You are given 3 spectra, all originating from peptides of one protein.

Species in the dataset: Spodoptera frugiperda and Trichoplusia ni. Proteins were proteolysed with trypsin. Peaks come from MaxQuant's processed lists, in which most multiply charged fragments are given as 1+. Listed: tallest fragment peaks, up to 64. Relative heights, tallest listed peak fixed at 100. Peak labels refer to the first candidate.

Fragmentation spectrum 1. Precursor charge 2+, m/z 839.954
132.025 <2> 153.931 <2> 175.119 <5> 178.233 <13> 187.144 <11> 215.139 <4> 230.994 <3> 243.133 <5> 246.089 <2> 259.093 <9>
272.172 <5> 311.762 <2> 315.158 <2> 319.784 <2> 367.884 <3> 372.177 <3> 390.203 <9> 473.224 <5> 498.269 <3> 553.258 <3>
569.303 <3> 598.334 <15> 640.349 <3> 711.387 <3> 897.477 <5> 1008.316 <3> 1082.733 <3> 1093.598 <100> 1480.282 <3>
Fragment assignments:
175.119	y1 +R
272.172	y2 +P
498.269	y4 +PE
569.303	y5 +A
897.477	y9
1093.598	y11 +PV
215.139	b2 +TL
473.224	b4 +EE
187.144	a2
243.133	LE internal
259.093	EE internal
372.177	LEE internal
Peptide: TLEELPVSVAAAPEPR, very high

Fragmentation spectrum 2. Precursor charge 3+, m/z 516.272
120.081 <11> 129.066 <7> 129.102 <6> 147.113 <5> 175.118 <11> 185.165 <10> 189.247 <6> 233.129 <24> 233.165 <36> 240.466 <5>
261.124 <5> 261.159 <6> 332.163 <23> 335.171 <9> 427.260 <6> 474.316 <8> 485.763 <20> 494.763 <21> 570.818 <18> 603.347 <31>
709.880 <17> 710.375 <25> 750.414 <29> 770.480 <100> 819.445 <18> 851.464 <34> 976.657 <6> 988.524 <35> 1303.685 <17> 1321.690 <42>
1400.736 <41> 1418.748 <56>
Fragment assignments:
175.118	y1 +R
603.347	y5
750.414	y6 +F
851.464	y7 +T
988.524	y8 +H
494.763	y8++
1321.690	y11 +YAV
1418.748	y12 +P
709.880	y12++
129.066	b2 +GA
485.763	y8-H2O++
570.818	y10-H2O++
1303.685	y11-H2O
1400.736	y12-H2O
233.129	PY-CO internal
261.124	PY internal
332.163	APY internal
120.081	immonium F
710.375	y12++ isotope
Peptide: GAPYAVHTFESVLR, very high

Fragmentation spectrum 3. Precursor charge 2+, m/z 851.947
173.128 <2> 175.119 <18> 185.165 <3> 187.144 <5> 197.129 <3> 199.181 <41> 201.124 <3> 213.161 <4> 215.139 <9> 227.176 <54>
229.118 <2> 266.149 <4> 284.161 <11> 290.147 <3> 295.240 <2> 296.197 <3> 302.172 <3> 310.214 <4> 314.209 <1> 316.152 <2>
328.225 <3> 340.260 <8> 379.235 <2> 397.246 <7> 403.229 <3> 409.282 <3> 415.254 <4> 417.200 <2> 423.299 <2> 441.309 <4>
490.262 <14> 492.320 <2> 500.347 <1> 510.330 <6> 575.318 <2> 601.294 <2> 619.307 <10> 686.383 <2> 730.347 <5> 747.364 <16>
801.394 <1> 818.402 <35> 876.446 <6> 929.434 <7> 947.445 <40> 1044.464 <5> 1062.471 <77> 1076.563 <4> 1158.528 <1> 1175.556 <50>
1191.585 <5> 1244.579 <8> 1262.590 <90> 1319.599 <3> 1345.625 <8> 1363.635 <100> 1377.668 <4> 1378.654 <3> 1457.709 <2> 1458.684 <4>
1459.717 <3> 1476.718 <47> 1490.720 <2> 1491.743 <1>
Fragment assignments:
175.119	y1 +R
290.147	y2 +D
403.229	y3 +L
490.262	y4 +S
619.307	y5 +E
747.364	y6 +Q
818.402	y7 +A
947.445	y8 +E
1062.471	y9 +D
1175.556	y10 +L
1262.590	y11 +S
1363.635	y12 +T
1476.718	y13 +L
227.176	b2 +LL
340.260	b3 +L
441.309	b4 +T
601.294	y5-H2O
929.434	y8-H2O
1044.464	y9-H2O
1158.528	y10-NH3
1244.579	y11-H2O
1345.625	y12-H2O
423.299	b4-H2O
510.330	b5-H2O
199.181	a2
173.128	SL-CO internal
187.144	LT-CO internal
197.129	LT-H2O internal
201.124	SL internal
215.139	LT internal
229.118	LD internal
284.161	LTS-H2O internal
302.172	LTS internal
310.214	LLT-H2O internal
316.152	SLD internal
328.225	LLT internal
415.254	LLTS internal
417.200	TSLD internal
Peptide: LLLTSLDEAQESLDR, very high

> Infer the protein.
LOW QUALITY PROTEIN: nuclear pore complex protein Nup205 (LOC113493667, A0A7E5VGK5, Trichoplusia ni).